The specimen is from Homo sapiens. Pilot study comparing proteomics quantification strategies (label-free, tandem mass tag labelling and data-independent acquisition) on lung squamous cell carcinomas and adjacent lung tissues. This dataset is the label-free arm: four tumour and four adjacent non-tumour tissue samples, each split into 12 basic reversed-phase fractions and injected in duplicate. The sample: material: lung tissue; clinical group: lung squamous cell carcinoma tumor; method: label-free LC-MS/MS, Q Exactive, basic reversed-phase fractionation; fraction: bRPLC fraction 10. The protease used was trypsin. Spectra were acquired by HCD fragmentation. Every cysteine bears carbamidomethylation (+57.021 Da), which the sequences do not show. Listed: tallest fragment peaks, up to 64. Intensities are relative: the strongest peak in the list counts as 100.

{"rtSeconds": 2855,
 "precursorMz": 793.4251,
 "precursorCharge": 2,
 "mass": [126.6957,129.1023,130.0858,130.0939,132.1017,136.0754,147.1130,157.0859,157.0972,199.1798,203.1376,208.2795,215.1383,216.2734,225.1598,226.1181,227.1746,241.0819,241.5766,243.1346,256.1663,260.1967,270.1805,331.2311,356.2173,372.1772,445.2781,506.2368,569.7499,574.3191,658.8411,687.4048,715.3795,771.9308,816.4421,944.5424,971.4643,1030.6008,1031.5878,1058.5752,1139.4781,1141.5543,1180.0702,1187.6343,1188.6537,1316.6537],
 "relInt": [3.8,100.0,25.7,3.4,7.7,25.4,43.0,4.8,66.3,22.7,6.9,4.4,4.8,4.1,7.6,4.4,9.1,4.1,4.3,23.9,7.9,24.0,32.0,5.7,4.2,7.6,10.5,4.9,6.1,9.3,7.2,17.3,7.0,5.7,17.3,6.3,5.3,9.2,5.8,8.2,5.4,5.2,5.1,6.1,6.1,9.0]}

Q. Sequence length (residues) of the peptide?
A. A total of 13 residues.

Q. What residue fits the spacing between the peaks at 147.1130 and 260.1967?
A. The spacing of 113.0837 matches leucine or isoleucine (L/I), whose residue mass is 113.0841.

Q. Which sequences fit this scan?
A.
1. (carb)-ILEENKELENALK	firm

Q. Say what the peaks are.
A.
a1	129.1023
y1-NH3	130.0858
y1	147.1130
b1	157.0972
internal LE-CO	215.1383
internal LE	243.1346
y2	260.1967
b2	270.1805
y3	331.2311
internal LEE	372.1772
y4	445.2781
y5	574.3191
y11(2+)	658.8411
y6	687.4048
y12(2+)	715.3795
y7	816.4421
y8	944.5424
y9	1058.5752
b9	1141.5543
y10	1187.6343
y11	1316.6537

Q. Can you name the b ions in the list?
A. b1, b2 and b9.